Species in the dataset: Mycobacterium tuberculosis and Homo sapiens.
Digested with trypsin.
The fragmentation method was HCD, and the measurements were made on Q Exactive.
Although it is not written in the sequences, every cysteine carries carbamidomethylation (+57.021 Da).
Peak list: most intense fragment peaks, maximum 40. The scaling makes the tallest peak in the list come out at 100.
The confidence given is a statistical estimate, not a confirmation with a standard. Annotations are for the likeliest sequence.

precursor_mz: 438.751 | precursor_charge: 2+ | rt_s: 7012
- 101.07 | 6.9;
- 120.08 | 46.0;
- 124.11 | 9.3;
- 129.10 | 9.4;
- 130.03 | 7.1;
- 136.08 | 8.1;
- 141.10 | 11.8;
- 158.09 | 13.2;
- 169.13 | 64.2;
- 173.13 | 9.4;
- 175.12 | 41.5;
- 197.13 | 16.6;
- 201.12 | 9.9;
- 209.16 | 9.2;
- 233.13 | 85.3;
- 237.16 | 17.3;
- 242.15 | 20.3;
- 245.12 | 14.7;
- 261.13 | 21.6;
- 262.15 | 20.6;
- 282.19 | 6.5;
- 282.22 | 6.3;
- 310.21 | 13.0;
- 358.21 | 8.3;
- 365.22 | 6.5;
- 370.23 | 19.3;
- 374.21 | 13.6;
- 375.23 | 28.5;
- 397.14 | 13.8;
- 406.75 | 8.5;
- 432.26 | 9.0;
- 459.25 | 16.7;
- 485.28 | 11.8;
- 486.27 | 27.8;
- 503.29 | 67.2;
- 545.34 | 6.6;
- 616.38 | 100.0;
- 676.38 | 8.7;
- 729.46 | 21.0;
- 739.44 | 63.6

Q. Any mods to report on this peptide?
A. Yes, oxidation on M2.

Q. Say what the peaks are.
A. 175.12 = y1 +R | 375.23 = y3 +SL | 503.29 = y4 +Q | 616.38 = y5 +I | 261.13 = b2 +LM(ox) | 374.21 = b3 +I | 158.09 = y1-NH3 | 358.21 = y3-NH3 | 485.28 = y4-H2O | 486.27 = y4-NH3 | 197.13 = b2-CH4SO | 310.21 = b3-CH4SO | 233.13 = a2 | 406.75 = p-CH4SO(2+) | 173.13 = int SL-CO | 201.12 = int SL | 242.15 = int IQ | 101.07 = imm. Q

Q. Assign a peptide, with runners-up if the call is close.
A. LM(ox)IQSLR [0.95]

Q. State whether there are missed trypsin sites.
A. None.